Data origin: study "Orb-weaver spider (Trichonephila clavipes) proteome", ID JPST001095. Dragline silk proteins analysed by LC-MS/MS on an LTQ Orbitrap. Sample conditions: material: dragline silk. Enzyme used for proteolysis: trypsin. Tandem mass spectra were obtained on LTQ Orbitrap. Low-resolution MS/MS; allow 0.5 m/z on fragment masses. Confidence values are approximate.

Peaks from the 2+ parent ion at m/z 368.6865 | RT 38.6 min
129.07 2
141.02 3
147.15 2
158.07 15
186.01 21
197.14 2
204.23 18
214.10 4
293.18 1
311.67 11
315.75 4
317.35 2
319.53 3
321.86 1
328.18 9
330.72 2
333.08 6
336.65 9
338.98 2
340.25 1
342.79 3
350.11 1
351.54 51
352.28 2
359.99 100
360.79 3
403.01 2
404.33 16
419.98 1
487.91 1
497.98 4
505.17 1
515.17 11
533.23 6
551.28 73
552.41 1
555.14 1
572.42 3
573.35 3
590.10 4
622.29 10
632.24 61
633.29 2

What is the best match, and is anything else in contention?
NAM[Oxidation]SLGK
Probability: 0.99

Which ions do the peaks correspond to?
p-H2O^2: 359.99
y5: 551.28
b2: 186.01
y2: 204.23
y4: 404.33
a2: 158.07
b5-H2O: 515.17
y6^2: 311.67
y6: 622.29
b3: 333.08
b6: 590.10
b6-NH3: 573.35
y1: 147.15
b4-NH3: 403.01
y5 M+1: 552.41

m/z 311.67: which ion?
m/z 311.67 corresponds to y6^2, i.e. the last 6 residues (AMSLGK), charge 2+.

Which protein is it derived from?
Spider silk-constituting element SpiCE-NMa1 (SpiCE-NMa1, A0A8X6WFD3), residues 180 to 186.

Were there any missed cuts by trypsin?
No.